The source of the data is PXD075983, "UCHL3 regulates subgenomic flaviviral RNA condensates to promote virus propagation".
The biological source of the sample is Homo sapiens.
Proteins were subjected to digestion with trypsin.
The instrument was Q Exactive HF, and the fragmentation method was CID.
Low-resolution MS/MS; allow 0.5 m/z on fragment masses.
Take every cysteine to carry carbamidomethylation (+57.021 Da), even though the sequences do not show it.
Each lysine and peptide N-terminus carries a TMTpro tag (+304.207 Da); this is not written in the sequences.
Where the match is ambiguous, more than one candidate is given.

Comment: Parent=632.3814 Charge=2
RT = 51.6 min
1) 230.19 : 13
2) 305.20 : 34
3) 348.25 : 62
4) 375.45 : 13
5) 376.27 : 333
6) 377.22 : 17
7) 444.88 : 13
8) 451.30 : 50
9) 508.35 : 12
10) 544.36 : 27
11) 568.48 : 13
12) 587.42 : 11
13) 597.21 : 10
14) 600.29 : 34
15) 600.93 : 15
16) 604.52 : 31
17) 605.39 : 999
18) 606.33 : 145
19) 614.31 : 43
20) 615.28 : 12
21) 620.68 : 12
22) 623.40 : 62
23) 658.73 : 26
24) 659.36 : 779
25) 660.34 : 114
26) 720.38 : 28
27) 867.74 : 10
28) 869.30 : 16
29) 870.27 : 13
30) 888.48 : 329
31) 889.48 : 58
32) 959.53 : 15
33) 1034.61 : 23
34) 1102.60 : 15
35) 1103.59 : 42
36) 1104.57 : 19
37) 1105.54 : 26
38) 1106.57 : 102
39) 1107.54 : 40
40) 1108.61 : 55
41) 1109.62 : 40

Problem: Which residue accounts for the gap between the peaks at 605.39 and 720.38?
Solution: The gap amounts to 114.99; the matching residue is aspartate (D) at residue mass 115.03.

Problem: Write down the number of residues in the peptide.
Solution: The peptide is 7 residues long.

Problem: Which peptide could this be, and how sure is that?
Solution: APADPGK (prob. 98%)

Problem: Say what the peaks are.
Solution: 451.30: y1; 508.35: y2; 605.39: y3; 720.38: y4; 888.48: y6; 376.27: b1; 544.36: b3; 659.36: b4; 348.25: a1; 623.40: precursor-H2O²⁺; 377.22: b1 iso1; 606.33: y3 iso1; 660.34: b4 iso1; 889.48: y6 iso1

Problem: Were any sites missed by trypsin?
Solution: Zero missed sites.

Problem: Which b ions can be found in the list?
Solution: b1, b3 and b4.

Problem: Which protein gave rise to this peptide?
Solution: Serine/threonine-protein kinase PLK1 (PLK1, P53350), residues 13 to 19.